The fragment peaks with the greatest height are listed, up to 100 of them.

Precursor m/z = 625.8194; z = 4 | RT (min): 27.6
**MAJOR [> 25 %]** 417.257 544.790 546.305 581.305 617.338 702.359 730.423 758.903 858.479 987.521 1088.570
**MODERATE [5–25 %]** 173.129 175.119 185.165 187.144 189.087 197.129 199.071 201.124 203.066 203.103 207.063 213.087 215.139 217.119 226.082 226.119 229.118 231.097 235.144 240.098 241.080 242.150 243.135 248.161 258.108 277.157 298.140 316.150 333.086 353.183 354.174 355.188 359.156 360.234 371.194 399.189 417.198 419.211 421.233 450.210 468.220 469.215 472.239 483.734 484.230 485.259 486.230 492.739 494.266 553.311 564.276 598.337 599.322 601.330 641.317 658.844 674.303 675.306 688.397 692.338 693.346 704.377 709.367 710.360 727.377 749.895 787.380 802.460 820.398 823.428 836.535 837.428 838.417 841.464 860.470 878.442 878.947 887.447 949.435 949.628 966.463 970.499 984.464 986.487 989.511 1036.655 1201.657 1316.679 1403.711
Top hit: ENKNLQQEISDLTEQIAEGGKR [0.99]
Calculated monoisotopic mass: 2499.2565 Da
Error: -3.2 ppm
Bond coverage: 18 of 21
Neutral mass: 2499.248 Da
Order not fixed by the main ion series: E1-K3, G20-K21
Identified fragments:
  173.129 internal IS-CO
  175.119 y1
  187.144 internal LT-CO
  197.129 internal LT-H2O
  201.124 internal IS
  203.066 internal SD
  203.103 internal TE-CO
  213.087 internal TE-H2O
  215.139 internal LT
  226.082 b2-H2O
  229.118 internal DL
  231.097 internal TE
  240.098 internal QE-H2O
  242.150 internal LQ
  243.135 internal EI
  258.108 internal QE
  298.140 internal ISD-H2O
  316.150 internal ISD
  353.183 internal QEI-H2O
  354.174 b3-H2O
  355.188 b6-H2O^2+
  359.156 internal TEQ
  360.234 y3
  371.194 internal QEI
  417.198 internal SDLT
  417.257 y4
  419.211 b7-H2O^2+
  421.233 y8-NH3^2+
  468.220 b4-H2O
  472.239 internal LTEQ
  483.734 b8-H2O^2+
  484.230 b8-NH3^2+
  485.259 y9-H2O^2+
  486.230 b4
  492.739 b8^2+
  494.266 y9^2+
  544.790 y10^2+
  546.305 y5
  581.305 b5-H2O
  599.322 b5
  601.330 y11^2+
  617.338 y6
  658.844 y12^2+
  693.346 y13-H2O^2+
  702.359 y13^2+
  709.367 b6-H2O
  710.360 y19^3+
  727.377 b6
  730.423 y7
  749.895 y14-H2O^2+
  758.903 y14^2+
  823.428 y15^2+
  837.428 b7-H2O
  838.417 b7-NH3
  841.464 y8-NH3
  858.479 y8
  878.442 y16-H2O^2+
  878.947 y16-NH3^2+
  887.447 y16^2+
  966.463 b8-H2O
  970.499 y9-NH3
  984.464 b8
  987.521 y9
  1088.570 y10
  1201.657 y11
  1316.679 y12
  1403.711 y13

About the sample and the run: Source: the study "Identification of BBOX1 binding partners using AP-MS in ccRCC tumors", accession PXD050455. Sampled organism(s): Homo sapiens. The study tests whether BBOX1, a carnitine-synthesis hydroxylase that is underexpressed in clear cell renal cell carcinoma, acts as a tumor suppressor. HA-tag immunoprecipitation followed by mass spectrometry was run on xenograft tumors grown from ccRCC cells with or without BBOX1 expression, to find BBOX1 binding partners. Tumor lysates were ultracentrifuged and about 60 mg protein was immunoprecipitated with HA-agarose. Eluates in 8M urea were TCA-precipitated, reduced, alkylated, trypsin-digested and C18-desalted. Technical duplicates were run on Easy nLC 1200 with Q Exactive HF. Proteins were digested with trypsin. MS2 spectra: HCD, acquired on Q Exactive HF.